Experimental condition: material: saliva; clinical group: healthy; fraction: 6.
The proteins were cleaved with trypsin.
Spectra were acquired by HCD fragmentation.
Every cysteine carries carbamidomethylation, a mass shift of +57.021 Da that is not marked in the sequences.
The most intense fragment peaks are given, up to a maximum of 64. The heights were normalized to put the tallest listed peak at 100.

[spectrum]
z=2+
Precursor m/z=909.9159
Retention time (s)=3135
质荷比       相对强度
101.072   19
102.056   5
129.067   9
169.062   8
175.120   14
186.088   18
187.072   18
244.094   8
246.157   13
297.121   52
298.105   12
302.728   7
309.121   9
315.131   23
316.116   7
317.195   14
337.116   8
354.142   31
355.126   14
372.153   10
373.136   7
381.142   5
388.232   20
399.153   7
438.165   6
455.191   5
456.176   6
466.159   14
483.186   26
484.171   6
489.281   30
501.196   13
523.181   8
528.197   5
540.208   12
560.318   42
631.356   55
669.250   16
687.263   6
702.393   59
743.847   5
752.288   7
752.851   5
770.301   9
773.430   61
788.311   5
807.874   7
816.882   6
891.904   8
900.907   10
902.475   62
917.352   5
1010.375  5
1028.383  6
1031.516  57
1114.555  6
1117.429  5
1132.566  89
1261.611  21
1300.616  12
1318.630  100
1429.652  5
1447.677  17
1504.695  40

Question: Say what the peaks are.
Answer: 101.072: imm(Q); 102.056: a1; 169.062: b2-H2O; 175.120: y1; 186.088: int GQ; 187.072: b2; 244.094: int GEG; 246.157: y2; 297.121: b3-H2O; 298.105: b3-NH3; 315.131: b3; 316.116: int EGE; 317.195: y3; 354.142: b4-H2O; 355.126: b4-NH3; 372.153: b4; 373.136: int GEGE; 388.232: y4; 483.186: b5-H2O; 484.171: b5-NH3; 489.281: y5; 501.196: b5; 540.208: b6-H2O; 560.318: y6; 631.356: y7; 669.250: b7-H2O; 687.263: b7; 702.393: y8; 743.847: y16-H2O++; 752.851: y16++; 770.301: b8-H2O; 773.430: y9; 788.311: b8; 807.874: y17-H2O++; 816.882: y17++; 900.907: precursor-H2O++; 902.475: y10; 917.352: b9; 1028.383: b10-H2O; 1031.516: y11; 1114.555: y12-H2O; 1117.429: b11; 1132.566: y12; 1261.611: y13; 1300.616: y14-H2O; 1318.630: y14; 1429.652: y15-H2O; 1447.677: y15; 1504.695: y16

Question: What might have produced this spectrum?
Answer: EGQGEGETQ(deam)EAAAATAAAR
P(correct): 0.99

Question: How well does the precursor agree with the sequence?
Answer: Calculation gives m/z 909.9087, hence an error of +8.0 ppm.